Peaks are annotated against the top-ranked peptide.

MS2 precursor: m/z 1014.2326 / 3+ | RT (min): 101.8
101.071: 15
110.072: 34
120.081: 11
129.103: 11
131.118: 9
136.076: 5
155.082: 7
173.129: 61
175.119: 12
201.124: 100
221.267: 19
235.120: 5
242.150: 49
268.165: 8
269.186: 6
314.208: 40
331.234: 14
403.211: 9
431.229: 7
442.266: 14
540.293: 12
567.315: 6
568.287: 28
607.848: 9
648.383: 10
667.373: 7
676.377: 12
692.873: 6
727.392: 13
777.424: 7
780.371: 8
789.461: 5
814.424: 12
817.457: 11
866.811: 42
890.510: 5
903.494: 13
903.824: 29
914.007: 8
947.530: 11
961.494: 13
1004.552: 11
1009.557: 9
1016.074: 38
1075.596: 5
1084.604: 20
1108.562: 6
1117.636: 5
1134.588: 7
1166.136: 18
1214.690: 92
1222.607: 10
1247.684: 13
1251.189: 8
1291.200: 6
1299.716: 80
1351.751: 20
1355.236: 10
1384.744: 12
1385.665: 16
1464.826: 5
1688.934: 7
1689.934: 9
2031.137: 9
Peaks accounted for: 175.119 = y1, 648.383 = y5, 777.424 = y6, 890.510 = y7, 1004.552 = y8, 1117.636 = y9, 1214.690 = y10, 607.848 = y10^2, 1351.751 = y11, 676.377 = y11^2, 1464.826 = y12, 789.461 = y13^2, 2031.137 = y17, 1016.074 = y17^2, 1084.604 = y18^2, 1166.136 = y19^2, 1251.189 = y21^2, 1299.716 = y22^2, 201.124 = b2, 314.208 = b3, 442.266 = b4, 1688.934 = b15, 1075.596 = b19^2, 667.373 = y11-18^2, 1291.200 = y22-17^2, 1355.236 = y23-17^2, 173.129 = a2, 155.082 = PG internal, 235.120 = HP internal, 242.150 = IQ internal, 268.165 = PGI internal, 431.229 = PGIY internal, 567.315 = PDIQL internal, 568.287 = PGIYH internal, 101.071 = immonium Q, 110.072 = immonium H, 120.081 = immonium F, 136.076 = immonium Y, 1689.934 = b15 13C
Match: TVIQPGIYHPDIQLLHPINLEFLVNR selected as M+1, 90%
PTMs: none; Intensity explained: 71%; Source protein: Intermembrane lipid transfer protein VPS13C (VPS13C, Q709C8); Organism: Homo sapiens

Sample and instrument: Organism of origin: Homo sapiens. Sample details: material: bladder tissue; method: LC-MS/MS, Q Exactive HF. Protein digestion was performed with trypsin. Ion dissociation was performed by HCD.